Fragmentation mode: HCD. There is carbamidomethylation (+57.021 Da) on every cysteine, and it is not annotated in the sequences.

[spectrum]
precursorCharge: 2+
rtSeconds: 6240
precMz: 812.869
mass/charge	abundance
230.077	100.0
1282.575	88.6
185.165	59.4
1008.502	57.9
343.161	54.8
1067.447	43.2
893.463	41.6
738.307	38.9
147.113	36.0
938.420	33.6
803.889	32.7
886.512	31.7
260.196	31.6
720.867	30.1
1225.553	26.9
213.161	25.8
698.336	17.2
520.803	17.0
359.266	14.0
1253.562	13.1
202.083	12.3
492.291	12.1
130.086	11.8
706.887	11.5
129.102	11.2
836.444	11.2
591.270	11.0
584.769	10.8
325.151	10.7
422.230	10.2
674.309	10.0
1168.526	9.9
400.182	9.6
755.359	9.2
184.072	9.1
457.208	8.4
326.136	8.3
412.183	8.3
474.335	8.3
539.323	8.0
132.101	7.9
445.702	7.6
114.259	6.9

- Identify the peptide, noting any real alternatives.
  NDLGGCN[Deamidated]GTSSMAVIK - 0.99

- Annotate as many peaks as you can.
  147.113	y1
260.196	y2
359.266	y3
836.444	y8
893.463	y9
1008.502	y10
1168.526	y11
584.769	y11++
1225.553	y12
1282.575	y13
698.336	y14++
230.077	b2
343.161	b3
400.182	b4
457.208	b5
129.102	y1-H2O
130.086	y1-NH3
325.151	b3-H2O
326.136	b3-NH3
202.083	a2
185.165	VI-CO internal
213.161	VI internal

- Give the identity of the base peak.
  The signal at m/z 230.077 corresponds to b2, namely the first 2 residues (ND), charge 1+.

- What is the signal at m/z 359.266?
  It is y3 at m/z 359.266: the last 3 residues (VIK), charge 1+.

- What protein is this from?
  Kalirin (KALRN, O60229), residues 2315 to 2330.